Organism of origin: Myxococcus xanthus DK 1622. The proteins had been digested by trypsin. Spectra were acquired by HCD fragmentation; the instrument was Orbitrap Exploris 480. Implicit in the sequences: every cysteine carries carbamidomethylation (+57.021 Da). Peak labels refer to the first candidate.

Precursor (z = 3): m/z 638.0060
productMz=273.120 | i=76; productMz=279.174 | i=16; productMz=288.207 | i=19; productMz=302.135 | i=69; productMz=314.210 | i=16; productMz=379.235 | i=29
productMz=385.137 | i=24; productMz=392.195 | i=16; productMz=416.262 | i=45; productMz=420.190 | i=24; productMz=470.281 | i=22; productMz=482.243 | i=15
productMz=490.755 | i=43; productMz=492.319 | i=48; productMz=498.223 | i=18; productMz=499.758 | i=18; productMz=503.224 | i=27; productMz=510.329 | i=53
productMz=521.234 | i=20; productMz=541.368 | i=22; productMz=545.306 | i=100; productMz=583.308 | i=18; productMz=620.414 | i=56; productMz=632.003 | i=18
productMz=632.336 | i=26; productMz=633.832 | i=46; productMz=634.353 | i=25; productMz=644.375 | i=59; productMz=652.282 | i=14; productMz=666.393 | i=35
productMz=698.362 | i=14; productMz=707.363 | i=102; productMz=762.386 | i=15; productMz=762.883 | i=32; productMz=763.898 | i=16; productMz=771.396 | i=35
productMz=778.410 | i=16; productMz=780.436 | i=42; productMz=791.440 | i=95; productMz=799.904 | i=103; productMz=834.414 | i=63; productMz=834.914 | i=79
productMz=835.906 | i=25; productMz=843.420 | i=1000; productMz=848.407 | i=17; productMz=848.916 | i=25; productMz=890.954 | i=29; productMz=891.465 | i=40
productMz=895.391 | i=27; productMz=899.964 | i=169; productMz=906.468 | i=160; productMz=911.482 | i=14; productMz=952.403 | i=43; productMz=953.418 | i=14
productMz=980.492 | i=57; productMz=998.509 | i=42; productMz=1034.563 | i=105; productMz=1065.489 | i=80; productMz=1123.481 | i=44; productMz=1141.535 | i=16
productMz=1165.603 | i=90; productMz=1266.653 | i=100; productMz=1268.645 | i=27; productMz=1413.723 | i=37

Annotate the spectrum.
288.21: y2
416.26: y3
545.31: y4
644.38: y5
791.44: y6
906.47: y7
1034.56: y8
1165.60: y9
583.31: y9^2+
1266.65: y10
633.83: y10^2+
1413.72: y11
707.36: y11^2+
771.40: y12^2+
799.90: y13^2+
843.42: y14^2+
899.96: y15^2+
314.21: b3
1268.65: b11
698.36: y11-H2O^2+
762.39: y12-H2O^2+
762.88: y12-NH3^2+
834.41: y14-H2O^2+
834.91: y14-NH3^2+
890.95: y15-H2O^2+
632.00: precursor-H2O^3+
632.34: precursor-NH3^3+
273.12: internal SGQ
420.19: internal SGQF

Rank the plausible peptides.
LLSGQFTMKDFVEQIR (very high)

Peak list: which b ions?
b3 and b11.

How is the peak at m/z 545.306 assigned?
m/z 545.306 is y4: the last 4 residues (EQIR), charge 1+.